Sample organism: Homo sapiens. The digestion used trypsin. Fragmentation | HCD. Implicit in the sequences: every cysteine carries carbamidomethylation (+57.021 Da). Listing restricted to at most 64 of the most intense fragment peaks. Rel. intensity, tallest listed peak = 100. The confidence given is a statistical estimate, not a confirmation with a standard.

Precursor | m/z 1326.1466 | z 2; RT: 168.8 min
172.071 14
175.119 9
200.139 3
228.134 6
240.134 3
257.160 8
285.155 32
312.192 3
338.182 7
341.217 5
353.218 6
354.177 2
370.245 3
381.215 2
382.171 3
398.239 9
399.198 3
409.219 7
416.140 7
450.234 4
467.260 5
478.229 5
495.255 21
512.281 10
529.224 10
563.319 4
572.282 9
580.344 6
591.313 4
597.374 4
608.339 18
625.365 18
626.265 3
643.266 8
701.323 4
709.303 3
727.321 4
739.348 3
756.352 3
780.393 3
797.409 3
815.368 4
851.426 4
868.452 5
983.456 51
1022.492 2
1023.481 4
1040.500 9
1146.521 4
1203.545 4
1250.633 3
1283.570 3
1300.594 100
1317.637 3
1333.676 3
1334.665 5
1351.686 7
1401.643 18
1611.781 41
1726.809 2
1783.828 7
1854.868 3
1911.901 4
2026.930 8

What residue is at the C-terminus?
Arginine (R).

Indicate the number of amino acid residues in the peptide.
The peptide has 25 residues.

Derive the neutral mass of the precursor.
Multiplying (m/z − 1.00728) by 2 gives a neutral mass of 2650.279 Da.

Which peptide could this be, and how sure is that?
GNILNLN[Deamidated]GAGDPLTPGYPANEYAYR [99%]

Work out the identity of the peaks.
b2 at 172.071, y1 at 175.119, int. NI-CO at 200.139, int. NI at 228.134, a3 at 257.160, b3 at 285.155, int. PLT at 312.192, y2 at 338.182, int. NIL at 341.217, a4 at 370.245, b4-NH3 at 381.215, b4 at 398.239, y3 at 409.219, b5-NH3 at 495.255, b5 at 512.281, y4 at 572.282, a6 at 597.374, b6-NH3 at 608.339, b6 at 625.365, y5 at 701.323, b8-NH3 at 780.393, b8 at 797.409, y6 at 815.368, b9-NH3 at 851.426, b9 at 868.452, y8 at 983.456, b11-H2O at 1022.492, b11-NH3 at 1023.481, b11 at 1040.500, y9 at 1146.521, y10 at 1203.545, b13 at 1250.633, y11-NH3 at 1283.570, y11 at 1300.594, parent-NH3++ at 1317.637, b14-H2O at 1333.676, b14-NH3 at 1334.665, b14 at 1351.686, y12 at 1401.643, y14 at 1611.781, y15 at 1726.809, y16 at 1783.828, y17 at 1854.868, y18 at 1911.901

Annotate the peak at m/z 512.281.
The peak at m/z 512.281 belongs to b5, i.e. the first 5 residues (GNILN), charge 1+.